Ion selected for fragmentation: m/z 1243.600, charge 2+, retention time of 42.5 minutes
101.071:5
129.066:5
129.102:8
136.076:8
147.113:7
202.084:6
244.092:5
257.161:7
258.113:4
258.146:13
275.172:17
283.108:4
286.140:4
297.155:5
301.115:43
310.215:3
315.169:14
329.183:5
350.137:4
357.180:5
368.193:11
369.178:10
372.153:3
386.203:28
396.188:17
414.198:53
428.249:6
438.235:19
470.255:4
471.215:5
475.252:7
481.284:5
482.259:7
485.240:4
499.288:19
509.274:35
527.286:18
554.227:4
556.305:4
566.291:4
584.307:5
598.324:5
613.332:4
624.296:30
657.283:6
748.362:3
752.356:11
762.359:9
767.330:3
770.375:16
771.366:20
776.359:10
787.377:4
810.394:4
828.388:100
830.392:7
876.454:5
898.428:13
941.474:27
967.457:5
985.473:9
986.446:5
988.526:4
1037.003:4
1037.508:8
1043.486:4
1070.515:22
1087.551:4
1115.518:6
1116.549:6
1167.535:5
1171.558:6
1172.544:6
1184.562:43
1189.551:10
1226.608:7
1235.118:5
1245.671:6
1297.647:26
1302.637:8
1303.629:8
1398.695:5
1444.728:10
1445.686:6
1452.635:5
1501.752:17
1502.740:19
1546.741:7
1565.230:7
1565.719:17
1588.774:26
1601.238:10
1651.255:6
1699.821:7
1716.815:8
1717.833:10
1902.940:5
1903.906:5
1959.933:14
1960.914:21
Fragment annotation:
* 147.11 = y(1)
* 275.17 = y(2)
* 438.24 = y(3)
* 509.27 = y(4)
* 624.30 = y(5)
* 771.37 = y(6)
* 828.39 = y(7)
* 941.47 = y(8)
* 1070.52 = y(9)
* 1184.56 = y(10)
* 1297.65 = y(11)
* 1444.73 = y(12)
* 1501.75 = y(13)
* 1588.77 = y(14)
* 1716.82 = y(15)
* 1959.93 = y(18)
* 1037.00 = y(19)²⁺
* 129.07 = b(2)
* 301.12 = b(4)
* 414.20 = b(5)
* 527.29 = b(6)
* 584.31 = b(7)
* 770.38 = b(9)
* 898.43 = b(10)
* 985.47 = b(11)
* 1189.55 = b(13)
* 1302.64 = b(14)
* 129.10 = y(1)-H2O
* 257.16 = y(2)-H2O
* 258.15 = y(2)-NH3
* 810.39 = y(7)-H2O
* 1167.54 = y(10)-NH3
* 1699.82 = y(15)-NH3
* 283.11 = b(4)-H2O
* 396.19 = b(5)-H2O
* 566.29 = b(7)-H2O
* 752.36 = b(9)-H2O
* 967.46 = b(11)-H2O
* 1171.56 = b(13)-H2O
* 1172.54 = b(13)-NH3
* 1960.91 = b(20)-NH3
* 101.07 = a(2)
* 386.20 = a(5)
* 499.29 = a(6)
* 244.09 = int NE
* 286.14 = int GDI
* 350.14 = int DAY
* 357.18 = int INE
* 372.15 = int GGEQ
* 136.08 = immonium Y
* 1037.51 = y(19)²⁺ M+1
* 1303.63 = b(14) M+1
Suggested sequence: GAGDILGGEQSGFINEIGFDAYQK [0.99]
Mods: none
Calculated monoisotopic mass: 2485.1761 Da
Matched intensity: 73%
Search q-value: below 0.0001
Observed mass: 2485.185 Da

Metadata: Organisms in this study: Cellulophaga lytica and Pseudosulfitobacter pseudonitzschiae. Experimental condition: material: cells from agar colonies; medium: RMAR agar (1.2% agar). The digest was prepared with trypsin. Acquired on Orbitrap Exploris 480 with HCD.